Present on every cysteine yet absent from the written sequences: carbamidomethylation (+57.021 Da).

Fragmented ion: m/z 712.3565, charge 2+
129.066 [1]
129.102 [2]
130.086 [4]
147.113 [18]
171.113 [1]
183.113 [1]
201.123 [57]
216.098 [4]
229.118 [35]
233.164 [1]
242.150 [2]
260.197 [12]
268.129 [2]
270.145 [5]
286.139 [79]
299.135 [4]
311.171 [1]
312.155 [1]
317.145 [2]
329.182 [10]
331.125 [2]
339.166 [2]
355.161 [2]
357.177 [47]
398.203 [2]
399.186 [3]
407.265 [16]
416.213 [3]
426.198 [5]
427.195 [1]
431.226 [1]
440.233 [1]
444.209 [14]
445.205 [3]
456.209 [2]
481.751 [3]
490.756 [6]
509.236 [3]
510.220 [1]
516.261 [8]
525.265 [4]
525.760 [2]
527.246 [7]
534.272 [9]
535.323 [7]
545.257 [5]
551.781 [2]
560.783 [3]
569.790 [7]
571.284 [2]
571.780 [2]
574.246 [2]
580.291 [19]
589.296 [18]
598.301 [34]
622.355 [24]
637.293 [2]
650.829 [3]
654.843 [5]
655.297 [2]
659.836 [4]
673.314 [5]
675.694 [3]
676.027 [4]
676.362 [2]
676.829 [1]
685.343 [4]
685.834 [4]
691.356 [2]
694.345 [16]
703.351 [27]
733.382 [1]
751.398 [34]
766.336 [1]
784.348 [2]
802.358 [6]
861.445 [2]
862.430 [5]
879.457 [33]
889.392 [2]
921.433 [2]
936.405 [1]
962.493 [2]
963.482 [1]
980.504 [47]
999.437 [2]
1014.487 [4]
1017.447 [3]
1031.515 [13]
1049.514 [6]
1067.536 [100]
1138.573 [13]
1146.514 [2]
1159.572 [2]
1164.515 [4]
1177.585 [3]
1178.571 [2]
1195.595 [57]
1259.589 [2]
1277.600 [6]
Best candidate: DLGASTQESQFLK
Conf.: very strong, 99%
PTMs: none
Bond coverage: 12 of 12
Neutral mass: 1422.698 Da
Residues the ladder does not order: none
Assigned peaks:
internal-GA: 129.066
y1-H2O: 129.102
y1-NH3: 130.086
y1: 147.113
internal-LG: 171.113
a2: 201.123
internal-SQ: 216.098
b2: 229.118
internal-LGA: 242.150
y2: 260.197
b3-H2O: 268.129
b3: 286.139
internal-STQ-H2O: 299.135
internal-STQ: 317.145
a4: 329.182
b4-H2O: 339.166
b4: 357.177
y3: 407.265
a5: 416.213
b5-H2O: 426.198
y7-H2O 2+: 431.226
y7 2+: 440.233
b5: 444.209
y8-H2O 2+: 481.751
y8 2+: 490.756
y9-H2O 2+: 525.265
y9-NH3 2+: 525.760
b6-H2O: 527.246
y9 2+: 534.272
y4: 535.323
b6: 545.257
y10-H2O 2+: 560.783
y10 2+: 569.790
y11-H2O 2+: 589.296
y11 2+: 598.301
y5: 622.355
y12 2+: 654.843
b7: 673.314
precursor-H2O 2+: 703.351
y6-H2O: 733.382
y6: 751.398
b8-H2O: 784.348
b8: 802.358
y7-H2O: 861.445
y7-NH3: 862.430
y7: 879.457
b9: 889.392
y8-H2O: 962.493
y8-NH3: 963.482
y8: 980.504
b10-H2O: 999.437
b10: 1017.447
y9: 1067.536
y10: 1138.573
b11-H2O: 1146.514
b11: 1164.515
y11-H2O: 1177.585
y11-NH3: 1178.571
y11: 1195.595
b12-H2O: 1259.589
b12: 1277.600

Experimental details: Sample details: run type: standard. The fragments were produced by HCD. The sample consists of synthetic peptides.